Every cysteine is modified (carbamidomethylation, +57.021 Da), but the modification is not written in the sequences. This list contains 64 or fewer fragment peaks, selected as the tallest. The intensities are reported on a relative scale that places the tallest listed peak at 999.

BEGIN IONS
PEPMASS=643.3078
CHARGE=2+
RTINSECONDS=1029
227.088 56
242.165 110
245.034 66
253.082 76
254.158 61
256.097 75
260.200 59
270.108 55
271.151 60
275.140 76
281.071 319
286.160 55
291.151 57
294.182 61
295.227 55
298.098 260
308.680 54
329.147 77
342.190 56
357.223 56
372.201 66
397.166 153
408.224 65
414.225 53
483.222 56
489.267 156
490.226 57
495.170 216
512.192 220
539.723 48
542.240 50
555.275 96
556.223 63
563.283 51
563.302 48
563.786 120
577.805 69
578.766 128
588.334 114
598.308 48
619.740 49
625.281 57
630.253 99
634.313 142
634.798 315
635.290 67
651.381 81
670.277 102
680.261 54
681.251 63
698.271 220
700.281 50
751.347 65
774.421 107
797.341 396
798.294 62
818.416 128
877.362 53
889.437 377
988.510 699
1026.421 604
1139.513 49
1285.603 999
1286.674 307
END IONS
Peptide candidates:
* CHVDWVNDIK | secure
Elemental formula: C56H84N16O17S | Theoretical neutral mass: 1284.5921 Da | Mass error: +6.9 ppm | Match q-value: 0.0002 | Measured neutral mass: 1284.601 Da | Order not shown by the fragments: N7-D8
What each peak is: prec = 1285.60, y8 = 988.51, b8 = 1026.42, b6 = 797.34, y7 = 889.44, prec-NH3++ = 634.80, b2 = 298.10, b4 = 512.19, b5 = 698.27, y4 = 489.27, b3 = 397.17, y5 = 588.33, y6 = 774.42, a5 = 670.28, int(VND) = 329.15, y2 = 260.20, y5-NH3++ = 286.16, b5-H2O = 680.26, y9++ = 563.28, b9 = 1139.51

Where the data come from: The protein sample was treated with trypsin for digestion. Recorded on timsTOF Pro.